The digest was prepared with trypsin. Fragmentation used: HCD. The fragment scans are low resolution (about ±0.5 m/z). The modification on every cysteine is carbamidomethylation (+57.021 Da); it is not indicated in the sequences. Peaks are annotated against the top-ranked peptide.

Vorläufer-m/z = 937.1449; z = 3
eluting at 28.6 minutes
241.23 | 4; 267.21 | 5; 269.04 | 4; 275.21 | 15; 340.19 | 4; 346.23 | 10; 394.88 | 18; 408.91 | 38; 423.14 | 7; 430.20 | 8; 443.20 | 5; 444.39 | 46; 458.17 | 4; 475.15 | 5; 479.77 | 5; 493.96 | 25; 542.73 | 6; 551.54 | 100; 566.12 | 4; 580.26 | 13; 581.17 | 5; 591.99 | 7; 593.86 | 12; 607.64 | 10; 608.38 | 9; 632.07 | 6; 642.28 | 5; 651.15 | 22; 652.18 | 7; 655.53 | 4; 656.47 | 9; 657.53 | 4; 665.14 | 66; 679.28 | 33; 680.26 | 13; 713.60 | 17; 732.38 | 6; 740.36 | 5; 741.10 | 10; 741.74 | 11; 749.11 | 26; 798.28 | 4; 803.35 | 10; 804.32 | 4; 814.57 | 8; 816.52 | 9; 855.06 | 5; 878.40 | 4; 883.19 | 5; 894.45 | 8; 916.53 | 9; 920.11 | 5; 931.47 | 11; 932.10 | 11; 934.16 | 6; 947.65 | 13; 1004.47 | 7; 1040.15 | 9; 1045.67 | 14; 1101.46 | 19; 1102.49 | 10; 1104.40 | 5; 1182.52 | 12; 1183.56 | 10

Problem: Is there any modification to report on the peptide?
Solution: None.

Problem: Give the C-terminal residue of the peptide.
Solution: That is lysine (K).

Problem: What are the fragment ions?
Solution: y(2)+ +KK (275.21) | y(3)+ +A (346.23) | y(4)+ +E (475.15) | y(6)+ +QE (732.38) | y(7)+ +A (803.35) | y(8)+ +I (916.53) | y(10)+ +HE (1182.52) | y(13)++ +PAM (741.74) | y(15)++ +IN (855.06) | b(4)+ (443.20) | b(5)+ +H (580.26) | b(6)+ +V (679.28) | b(6)++ (340.19) | b(7)++ +H (408.91) | b(8)++ +A (444.39) | b(9)++ +V (493.96) | b(10)+ +D (1101.46) | b(10)++ (551.54) | b(11)++ +I (607.64) | b(12)++ +N (665.14) | b(13)++ +P (713.60) | b(14)++ +A (749.11) | b(15)++ +M (814.57) | b(17)++ +HE (947.65) | y(4)-NH3+ (458.17) | prec-H2O+++ (931.47) | b(5)+ iso1 (581.17) | b(6)+ iso1 (680.26) | y(7)+ iso1 (804.32) | b(10)+ iso1 (1102.49) | y(10)+ iso1 (1183.56)

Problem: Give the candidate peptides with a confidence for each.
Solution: RTNAHVHAVDINPAMHEIAQEEAKK
Certainty: confident

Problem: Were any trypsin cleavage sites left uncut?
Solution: The number of missed sites is 2: after R1 and K24.